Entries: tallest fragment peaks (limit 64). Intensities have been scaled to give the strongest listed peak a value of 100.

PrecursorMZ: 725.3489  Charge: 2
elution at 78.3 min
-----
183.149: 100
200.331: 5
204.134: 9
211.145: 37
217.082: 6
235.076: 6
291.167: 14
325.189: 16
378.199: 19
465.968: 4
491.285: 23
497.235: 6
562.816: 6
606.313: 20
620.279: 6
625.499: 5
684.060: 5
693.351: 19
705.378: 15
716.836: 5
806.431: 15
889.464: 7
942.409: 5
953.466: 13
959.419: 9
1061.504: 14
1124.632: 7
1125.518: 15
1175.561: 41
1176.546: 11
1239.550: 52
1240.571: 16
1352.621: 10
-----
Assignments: y2 at 204.134, y3 at 291.167, y4 at 378.199, y5 at 491.285, y6 at 606.313, y7 at 705.378, y8 at 806.431, y9 at 953.466, y11 at 1125.518, y12 at 1239.550, y12^2 at 620.279, y13 at 1352.621, b2 at 211.145, b3 at 325.189, b5 at 497.235, b9 at 959.419, y9-64 at 889.464, y12-64 at 1175.561, a2 at 183.149, precursor-64^2 at 693.351, precursor-17^2 at 716.836
Match: PINGDM(ox)TVDLSSGK 99%
Formula: C59H100N16O24S; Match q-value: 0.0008; Protein match: Vitellogenin (RvY_01318-1, A0A1D1UN12); Position in protein: 1020-1033; Species: Ramazzottius varieornatus; Specificity: one end was not made by the enzyme; Residues whose order the peaks leave open: G4-D5, G13-K14

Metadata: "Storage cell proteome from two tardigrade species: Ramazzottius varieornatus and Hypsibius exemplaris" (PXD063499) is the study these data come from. The study covers Ramazzottius varieornatus and Hypsibius exemplaris. Sample conditions: material: storage cells; treatment: starved 48 h. Digestion was done with trypsin. The spectra come from Orbitrap Exploris 480, and fragmentation was by HCD.